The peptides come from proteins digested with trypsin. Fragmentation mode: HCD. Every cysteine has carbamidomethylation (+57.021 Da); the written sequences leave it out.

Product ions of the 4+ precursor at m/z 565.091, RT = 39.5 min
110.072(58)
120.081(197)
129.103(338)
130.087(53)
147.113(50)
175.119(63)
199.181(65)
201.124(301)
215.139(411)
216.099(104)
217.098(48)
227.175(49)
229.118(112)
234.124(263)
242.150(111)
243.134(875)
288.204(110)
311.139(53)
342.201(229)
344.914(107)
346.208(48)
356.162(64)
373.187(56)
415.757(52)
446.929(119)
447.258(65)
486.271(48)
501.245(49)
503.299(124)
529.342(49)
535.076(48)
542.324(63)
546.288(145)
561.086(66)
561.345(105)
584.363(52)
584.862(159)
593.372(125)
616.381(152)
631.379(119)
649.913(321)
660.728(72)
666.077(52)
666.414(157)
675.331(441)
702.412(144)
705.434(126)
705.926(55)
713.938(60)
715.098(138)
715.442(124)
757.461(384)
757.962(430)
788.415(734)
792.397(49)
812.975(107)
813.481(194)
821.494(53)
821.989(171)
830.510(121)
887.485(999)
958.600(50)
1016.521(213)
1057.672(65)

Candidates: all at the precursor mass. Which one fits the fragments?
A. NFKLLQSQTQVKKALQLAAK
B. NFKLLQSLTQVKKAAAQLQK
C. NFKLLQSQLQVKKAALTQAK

Answer: C, NFKLLQSQLQVKKAALTQAK.

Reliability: 99%
Ions assigned: {"y14^2+ isotope": 757.962, "y14^2+": 757.461, "y1-H2O": 129.103, "y12^2+": 649.913, "y2-NH3": 201.124, "a2": 234.124, "immonium F": 120.081, "y8-NH3": 813.481, "y11-NH3^2+": 584.862, "b5": 616.381, "y7": 702.412, "y19^3+": 715.098, "y13-NH3^2+": 705.434, "y11^2+": 593.372, "b4": 503.299, "y8": 830.510, "y6": 631.379, "y15-NH3^2+": 812.975, "y10": 1057.672, "y4": 447.258, "y5-H2O": 542.324, "y13^2+": 713.938, "b3-NH3": 373.187, "y15^2+": 821.494, "y1-NH3": 130.087, "y8^2+": 415.757, "y11-H2O^2+": 584.363, "y18^3+": 666.077, "y1": 147.113, "y9": 958.600, "y10^2+": 529.342, "y3": 346.208, "b4-NH3": 486.271}